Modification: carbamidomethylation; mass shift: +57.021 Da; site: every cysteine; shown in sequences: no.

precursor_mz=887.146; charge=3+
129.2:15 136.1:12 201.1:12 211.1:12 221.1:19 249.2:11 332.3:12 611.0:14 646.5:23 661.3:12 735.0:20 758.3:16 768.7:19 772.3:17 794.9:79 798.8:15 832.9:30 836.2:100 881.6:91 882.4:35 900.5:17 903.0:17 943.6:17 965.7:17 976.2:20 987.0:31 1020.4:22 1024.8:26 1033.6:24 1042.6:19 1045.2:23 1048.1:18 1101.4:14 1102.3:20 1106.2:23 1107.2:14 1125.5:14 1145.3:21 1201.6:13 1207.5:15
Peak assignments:
y9+ 1125.5
y20++ 1101.4
y20+++ 735.0
y21++ 1145.3
y22++ 1201.6
b12++ 611.0
y1-H2O+ 129.2
y17-H2O++ 903.0
b23-H2O+++ 794.9
b13++ or y18+++ 646.5
y8+ or y19-NH3++ 1024.8
precursor-H2O+++ 881.6
Match: GISLSHQNLAAQAAATTEKELHQLK, 90%
Modifications: none; Elemental formula: C114H191N35O38; Theoretical neutral mass: 2658.4089 Da; Cleavages seen: 5 of 24; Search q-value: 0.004; Protein match: Capping protein inhibiting regulator of actin like (Cracdl, F7B0R9); Protein positions: 597-621

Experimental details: Sample source (organism): Mus musculus. The study maps proteins that bind the glutamate receptor delta-1 (GluD1) at developing synapses, to explain how it organises inhibitory synapses. GluD1 was immunoprecipitated from synaptic membrane fractions of postnatal day 15 mouse brains in three independent replicates, each compared with a control pull-down using total rabbit IgG. Recorded for this sample: strain: Swiss; material: brain synaptic membrane fraction; time: postnatal day 15; extract: immunoprecipitation, on-bead tryptic digest. Digestion was done with trypsin. Spectra from Orbitrap Fusion Lumos, fragmentation method HCD. Fragment m/z values are accurate only to about 0.5.